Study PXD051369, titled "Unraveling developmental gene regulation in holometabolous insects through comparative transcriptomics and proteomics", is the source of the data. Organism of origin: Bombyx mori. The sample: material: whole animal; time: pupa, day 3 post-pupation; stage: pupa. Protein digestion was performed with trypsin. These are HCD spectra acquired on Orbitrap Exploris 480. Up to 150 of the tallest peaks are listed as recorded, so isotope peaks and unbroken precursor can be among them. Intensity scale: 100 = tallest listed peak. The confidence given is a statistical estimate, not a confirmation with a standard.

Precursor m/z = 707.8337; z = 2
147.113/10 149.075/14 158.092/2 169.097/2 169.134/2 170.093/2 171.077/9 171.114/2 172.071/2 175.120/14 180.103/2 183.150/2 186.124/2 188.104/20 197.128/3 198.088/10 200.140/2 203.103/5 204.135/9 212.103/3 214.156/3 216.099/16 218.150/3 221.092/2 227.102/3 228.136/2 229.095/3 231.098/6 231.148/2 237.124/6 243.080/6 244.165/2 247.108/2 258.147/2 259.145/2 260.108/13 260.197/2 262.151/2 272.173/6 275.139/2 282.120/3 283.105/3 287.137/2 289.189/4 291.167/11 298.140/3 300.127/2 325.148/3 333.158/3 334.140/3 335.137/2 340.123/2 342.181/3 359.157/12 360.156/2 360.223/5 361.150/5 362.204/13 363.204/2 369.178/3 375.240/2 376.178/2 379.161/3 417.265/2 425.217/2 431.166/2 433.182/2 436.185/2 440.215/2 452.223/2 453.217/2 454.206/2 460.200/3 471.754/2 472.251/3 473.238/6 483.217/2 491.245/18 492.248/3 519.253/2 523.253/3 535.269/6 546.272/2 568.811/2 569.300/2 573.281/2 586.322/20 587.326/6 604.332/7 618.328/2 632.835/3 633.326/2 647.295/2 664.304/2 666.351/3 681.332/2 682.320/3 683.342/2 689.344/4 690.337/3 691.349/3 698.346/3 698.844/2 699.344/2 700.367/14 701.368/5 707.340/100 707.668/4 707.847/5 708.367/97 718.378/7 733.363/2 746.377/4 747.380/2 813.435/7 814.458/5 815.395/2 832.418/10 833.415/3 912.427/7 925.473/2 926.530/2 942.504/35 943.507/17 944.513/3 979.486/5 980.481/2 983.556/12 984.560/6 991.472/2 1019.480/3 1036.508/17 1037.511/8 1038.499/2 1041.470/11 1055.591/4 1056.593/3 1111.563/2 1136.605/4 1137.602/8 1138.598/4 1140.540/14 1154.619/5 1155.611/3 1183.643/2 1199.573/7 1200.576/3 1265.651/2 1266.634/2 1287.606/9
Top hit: no peptide assigned
Neutral mass: 1413.653 Da